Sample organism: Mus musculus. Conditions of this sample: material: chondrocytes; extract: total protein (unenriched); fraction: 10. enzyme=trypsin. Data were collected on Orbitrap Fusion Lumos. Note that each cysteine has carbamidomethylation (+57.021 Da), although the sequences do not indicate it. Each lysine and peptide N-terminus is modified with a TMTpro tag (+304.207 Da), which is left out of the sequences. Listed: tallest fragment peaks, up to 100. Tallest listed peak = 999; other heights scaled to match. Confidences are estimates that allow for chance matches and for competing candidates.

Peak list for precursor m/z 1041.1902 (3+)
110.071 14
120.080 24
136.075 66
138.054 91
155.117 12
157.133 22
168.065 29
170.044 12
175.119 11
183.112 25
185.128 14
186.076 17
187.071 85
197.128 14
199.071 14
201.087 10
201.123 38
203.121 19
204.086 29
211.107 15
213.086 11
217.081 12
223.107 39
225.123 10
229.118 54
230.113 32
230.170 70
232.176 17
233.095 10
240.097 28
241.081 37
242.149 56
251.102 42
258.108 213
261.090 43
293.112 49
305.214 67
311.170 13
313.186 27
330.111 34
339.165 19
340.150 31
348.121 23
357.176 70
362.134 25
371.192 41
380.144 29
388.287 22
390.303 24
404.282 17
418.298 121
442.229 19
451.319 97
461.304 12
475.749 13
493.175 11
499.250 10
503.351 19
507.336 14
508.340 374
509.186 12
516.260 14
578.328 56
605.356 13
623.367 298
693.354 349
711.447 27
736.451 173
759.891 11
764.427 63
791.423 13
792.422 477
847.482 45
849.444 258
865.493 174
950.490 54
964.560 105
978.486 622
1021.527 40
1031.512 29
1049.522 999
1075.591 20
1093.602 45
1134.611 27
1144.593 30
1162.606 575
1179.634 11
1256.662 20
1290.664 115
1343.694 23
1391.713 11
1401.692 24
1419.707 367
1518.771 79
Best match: LCDVGEAIQEVMESYEVEIDGK (99%)
Modifications: only the fixed ones
Theoretical neutral mass: 3120.5492 Da
Mass error: -0.1 ppm
Explained intensity: 91%
Bonds covered: 20 of 21
Protein's organism: Mus musculus
Measured neutral mass: 3120.549 Da
Order not fixed by the main ion series: M12-E13
Marked peaks: immonium Y (136.075), internal AI-CO (157.133), internal AI (185.128), internal GE (187.071), internal ES-H2O (199.071), internal EA (201.087), internal EV-CO (201.123), internal EV-H2O (211.107), internal ES (217.081), internal SY-CO (223.107), internal EV (229.118), internal QE-CO (230.113), internal ME-CO (233.095), internal QE-H2O (240.097), internal IQ (242.149), internal SY (251.102), internal QE (258.108), internal ME (261.090), internal YE (293.112), tag ion (305.214), internal AIQ (313.186), internal MES-H2O (330.111), internal QEV-H2O (339.165), internal MES (348.121), internal QEV (357.176), internal ESY-H2O (362.134), internal IQE (371.192), internal ESY (380.144), a1 (390.303), b1 (418.298), internal EAIQ (442.229), y1 (451.319), y2 (508.340), internal ESYE (509.186), b2 (578.328), y3-H2O (605.356), y3 (623.367), b3 (693.354), y4 (736.451), a4 (764.427), b4 (792.422), y5-H2O (847.482), b5 (849.444), y5 (865.493), a6 (950.490), y6 (964.560), b6 (978.486), a7 (1021.527), b7-H2O (1031.512), b7 (1049.522), y7-H2O (1075.591), y7 (1093.602), a8 (1134.611), b8-H2O (1144.593), b8 (1162.606), y8 (1256.662), b9 (1290.664), y9 (1343.694), a10 (1391.713), b10-H2O (1401.692), b10 (1419.707), b11 (1518.771)